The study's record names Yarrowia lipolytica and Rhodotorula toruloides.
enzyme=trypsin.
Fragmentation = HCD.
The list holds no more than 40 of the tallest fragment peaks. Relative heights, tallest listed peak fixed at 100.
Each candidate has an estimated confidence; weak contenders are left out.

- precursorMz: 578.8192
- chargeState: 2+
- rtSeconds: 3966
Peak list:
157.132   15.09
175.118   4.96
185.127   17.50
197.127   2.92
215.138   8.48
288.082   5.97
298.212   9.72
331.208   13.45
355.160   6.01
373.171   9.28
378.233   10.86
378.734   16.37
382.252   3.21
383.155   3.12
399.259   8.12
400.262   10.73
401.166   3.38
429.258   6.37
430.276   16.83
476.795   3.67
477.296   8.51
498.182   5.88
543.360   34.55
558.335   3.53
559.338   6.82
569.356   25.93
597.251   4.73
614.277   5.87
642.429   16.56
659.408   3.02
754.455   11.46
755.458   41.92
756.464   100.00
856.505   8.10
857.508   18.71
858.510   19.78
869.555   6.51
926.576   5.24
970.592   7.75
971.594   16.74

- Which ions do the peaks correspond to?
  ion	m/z
y1	175.118
y3	331.208
y4	430.276
y5	543.360
y6	642.429
y7	756.464
y8	869.555
y9	926.576
b3	288.082
b4	401.166
b6	614.277
b4-H2O	383.155
b5-NH3	498.182
b6-NH3	597.251
a4	373.171

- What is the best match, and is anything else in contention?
  1. DN[Deamidated]GLNVIVGVR (0.98)